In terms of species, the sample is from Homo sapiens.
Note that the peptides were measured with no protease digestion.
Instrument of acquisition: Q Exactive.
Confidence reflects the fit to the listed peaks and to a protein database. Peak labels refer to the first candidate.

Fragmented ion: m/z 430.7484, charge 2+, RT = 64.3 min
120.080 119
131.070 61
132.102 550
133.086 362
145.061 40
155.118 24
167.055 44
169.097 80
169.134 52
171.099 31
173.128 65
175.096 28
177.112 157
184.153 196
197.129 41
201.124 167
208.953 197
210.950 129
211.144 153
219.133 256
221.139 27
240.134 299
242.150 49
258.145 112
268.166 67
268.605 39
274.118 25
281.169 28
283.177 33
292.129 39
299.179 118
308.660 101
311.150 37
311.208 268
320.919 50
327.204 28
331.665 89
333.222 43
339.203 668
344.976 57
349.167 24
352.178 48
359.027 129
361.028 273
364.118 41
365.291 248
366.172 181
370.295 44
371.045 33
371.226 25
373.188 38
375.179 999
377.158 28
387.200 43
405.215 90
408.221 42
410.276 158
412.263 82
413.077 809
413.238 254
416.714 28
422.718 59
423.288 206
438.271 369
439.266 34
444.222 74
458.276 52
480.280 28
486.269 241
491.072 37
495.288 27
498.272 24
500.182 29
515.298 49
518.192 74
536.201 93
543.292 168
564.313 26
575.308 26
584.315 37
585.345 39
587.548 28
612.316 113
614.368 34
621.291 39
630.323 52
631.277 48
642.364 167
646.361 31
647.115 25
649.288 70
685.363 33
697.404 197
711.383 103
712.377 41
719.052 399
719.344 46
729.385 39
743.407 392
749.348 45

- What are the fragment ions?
  132.102 (y1 +L) | 219.133 (y2 +S) | 197.129 (b2 +VP) | 268.166 (b3 +A) | 339.203 (b4 +A) | 438.271 (b5 +V) | 585.345 (b6 +F) | 642.364 (b7 +G) | 201.124 (y2-H2O) | 258.145 (y3-H2O) | 405.215 (y4-H2O) | 646.361 (y7-H2O) | 743.407 (y8-H2O) | 711.383 (b8-H2O) | 169.134 (a2) | 311.208 (a4) | 410.276 (a5) | 614.368 (a7) | 240.134 (int. PAA) | 242.150 (int. AAV) | 274.118 (int. FGS-H2O) | 292.129 (int. FGS) | 486.269 (int. PAAVF) | 543.292 (int. PAAVFG) | 120.080 (imm F)

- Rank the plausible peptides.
  VPAAVFGSL (confidence 99%)